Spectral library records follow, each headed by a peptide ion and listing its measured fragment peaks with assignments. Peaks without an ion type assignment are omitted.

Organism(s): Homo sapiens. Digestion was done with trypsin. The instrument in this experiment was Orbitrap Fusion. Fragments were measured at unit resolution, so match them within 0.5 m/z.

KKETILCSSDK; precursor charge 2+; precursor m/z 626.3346
129.12 999 y1-H2O
147.22 345 y1
436.14 224 y4
470.16 223 b4-NH3
562.53 343 y10 2+
617.68 574 p-H2O 2+
652.31 263 y6
866.50 331 y8
995.61 314 y9
1123.78 479 y10
Match confidence: 99%